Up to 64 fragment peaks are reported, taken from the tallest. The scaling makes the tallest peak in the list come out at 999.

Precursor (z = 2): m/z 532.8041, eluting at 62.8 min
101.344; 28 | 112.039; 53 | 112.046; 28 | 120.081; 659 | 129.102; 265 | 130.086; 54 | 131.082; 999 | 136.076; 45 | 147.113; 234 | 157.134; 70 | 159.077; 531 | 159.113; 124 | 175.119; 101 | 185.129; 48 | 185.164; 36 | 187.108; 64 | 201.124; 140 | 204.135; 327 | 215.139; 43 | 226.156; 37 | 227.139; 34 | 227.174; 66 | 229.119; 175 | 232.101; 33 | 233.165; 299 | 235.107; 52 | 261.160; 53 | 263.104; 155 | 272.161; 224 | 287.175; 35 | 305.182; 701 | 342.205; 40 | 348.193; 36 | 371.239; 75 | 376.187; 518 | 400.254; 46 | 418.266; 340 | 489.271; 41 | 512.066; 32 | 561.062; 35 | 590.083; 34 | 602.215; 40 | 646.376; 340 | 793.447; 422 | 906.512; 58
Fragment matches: y1 +K at 147.113; y2 +G at 204.135; y3 +T at 305.182; y4 +L at 418.266; y6 +DI at 646.376; y7 +F at 793.447; b2 +SA at 159.077; b3 +L at 272.161; y1-H2O at 129.102; y1-NH3 at 130.086; y2-NH3 at 187.108; y3-H2O at 287.175; y4-H2O at 400.254; a2 at 131.082; internal-AL-CO at 157.134; internal-AL at 185.129; internal-DI-CO at 201.124; internal-LT at 215.139; internal-IL at 227.174; internal-DI at 229.119; internal-LF-CO at 233.165; internal-FD-CO at 235.107; internal-LF at 261.160; internal-FD at 263.104; internal-DIL at 342.205; internal-LFD at 376.187; internal-LFDI at 489.271; immonium F at 120.081
Proposed sequence: SALFDILTGK
Estimated confidence: 99%
PTMs: none | Bond coverage: 7 of 9 | Protein match: Probable ATP-binding protein YbiT (TPE_1944, S6A0Y1) | Position in protein: 365-374

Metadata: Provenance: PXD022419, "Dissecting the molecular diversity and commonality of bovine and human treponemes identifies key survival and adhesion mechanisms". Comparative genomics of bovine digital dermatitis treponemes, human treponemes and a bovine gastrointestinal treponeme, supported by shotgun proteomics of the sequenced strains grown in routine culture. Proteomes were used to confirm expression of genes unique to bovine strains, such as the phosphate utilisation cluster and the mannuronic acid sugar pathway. Recorded for this sample: organism: Treponema pedis; material: cell pellet. Digested with trypsin. Acquired on Q Exactive.